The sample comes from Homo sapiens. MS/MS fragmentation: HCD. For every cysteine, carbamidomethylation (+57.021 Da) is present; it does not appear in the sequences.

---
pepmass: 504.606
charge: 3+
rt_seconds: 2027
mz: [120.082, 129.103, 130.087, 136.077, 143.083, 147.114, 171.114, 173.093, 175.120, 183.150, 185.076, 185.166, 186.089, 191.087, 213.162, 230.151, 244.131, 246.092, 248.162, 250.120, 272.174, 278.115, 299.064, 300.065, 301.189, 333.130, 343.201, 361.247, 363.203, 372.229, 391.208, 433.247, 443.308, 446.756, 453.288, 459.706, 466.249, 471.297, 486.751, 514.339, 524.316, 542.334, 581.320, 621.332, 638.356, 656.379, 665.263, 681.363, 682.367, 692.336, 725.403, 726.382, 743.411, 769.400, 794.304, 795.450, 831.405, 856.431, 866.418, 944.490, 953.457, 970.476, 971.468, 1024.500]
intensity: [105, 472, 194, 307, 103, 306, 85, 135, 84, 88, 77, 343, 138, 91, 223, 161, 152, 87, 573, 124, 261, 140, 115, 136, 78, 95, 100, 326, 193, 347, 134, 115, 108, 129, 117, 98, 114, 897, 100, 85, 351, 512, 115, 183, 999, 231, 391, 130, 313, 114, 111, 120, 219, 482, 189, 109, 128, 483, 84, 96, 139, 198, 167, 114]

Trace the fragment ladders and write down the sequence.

The 3+ precursor at m/z 504.606 corresponds to a neutral mass of 1510.796 Da.

With water plus a proton (19.018) as the starting point, the y ladder from the C-terminus reads:
y1 147.114: +128.096 = K
y2 248.162: +101.048 = T
y3 361.247: +113.085 = L/I
y4 524.316: +163.069 = Y
y5 638.356: +114.040 = N
y6 769.400: +131.044 = M
y7 856.431: +87.031 = S
y8 970.476: +114.045 = N
Subtracting the last y ion from MH+: 541.33 = a stretch of undetermined residues

b ions: N-terminus first, starting mass one proton (1.007):
b2 230.151: +229.144 = perhaps K + T (order unknown)
b3 301.189: +71.038 = A
b4 372.229: +71.040 = A
b5 471.297: +99.068 = V
b6 542.334: +71.037 = A
b7 656.379: +114.045 = N
b8 743.411: +87.032 = S

What the steps support is <gap 229.144>AAVANSMNYLTK; they leave the rest open. Read L as L or I.

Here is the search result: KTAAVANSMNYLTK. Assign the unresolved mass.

Gap 229.144 -> KT (229.143)
Whole peptide: calculated 1510.781 Da, measured 1510.796.

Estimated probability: 0.99
Annotated peaks:
638.356,y5
471.297,b5
248.162,y2
542.334,b6
856.431,y7
769.400,y6
129.103,y1-H2O
524.316,y4
372.229,b4
361.247,y3
136.077,imm. Y
147.114,y1
656.379,b7
743.411,b8
970.476,y8
130.087,y1-NH3
363.203,b8-H2O^2
621.332,y5-NH3
971.468,b10-NH3
230.151,b2
244.131,internal TAA
278.115,internal NY
186.089,internal AN
173.093,internal TA
250.120,internal NY-CO
726.382,b8-NH3
453.288,b5-H2O
725.403,b8-H2O
143.083,internal AA
343.201,internal TAAV
246.092,internal MN
514.339,a6
171.114,internal AV
301.189,b3